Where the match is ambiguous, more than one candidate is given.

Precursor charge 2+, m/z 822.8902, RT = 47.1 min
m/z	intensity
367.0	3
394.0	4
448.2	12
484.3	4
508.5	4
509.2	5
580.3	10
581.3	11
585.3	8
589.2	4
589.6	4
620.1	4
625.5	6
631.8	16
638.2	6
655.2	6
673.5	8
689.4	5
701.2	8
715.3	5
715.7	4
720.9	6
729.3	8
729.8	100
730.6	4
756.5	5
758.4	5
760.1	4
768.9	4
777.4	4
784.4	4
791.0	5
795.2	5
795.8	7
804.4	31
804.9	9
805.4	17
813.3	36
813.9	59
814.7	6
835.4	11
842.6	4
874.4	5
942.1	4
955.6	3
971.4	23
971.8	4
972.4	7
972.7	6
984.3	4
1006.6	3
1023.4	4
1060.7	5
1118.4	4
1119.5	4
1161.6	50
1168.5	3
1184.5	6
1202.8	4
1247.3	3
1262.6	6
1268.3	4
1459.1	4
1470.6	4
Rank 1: SVPVTPNDHIYC(+57.02)SR - very strong
Modified residues: carbamidomethylation on C12; Molecular formula: C70H109N21O23S; Precursor error: -4.1 ppm; Bonds covered: 6 of 13; Protein: Phosphofructokinase domain-containing protein (AB1Y20_001010, A0AB34K6H5); Location: 509-522; Protein's organism: Prymnesium parvum; Residues the ladder does not order: S1-V2, P3-V4, P6-D8, H9-I10, Y11-S13
Peak assignments: {"b5": 484.3, "b6 or y9^2": 581.3, "y4": 585.3, "y10^2": 631.8, "y12^2": 729.8, "p-H2O^2": 813.9, "y6": 835.4, "b10": 1060.7, "y9": 1161.6, "y10": 1262.6, "b13": 1470.6}

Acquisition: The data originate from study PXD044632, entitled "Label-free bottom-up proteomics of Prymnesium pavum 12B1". Species sampled: Prymnesium parvum. Proteins were subjected to digestion with trypsin. Spectra from Orbitrap Fusion, fragmentation method CID. Fragment masses are of low resolution, good to about 0.5 m/z.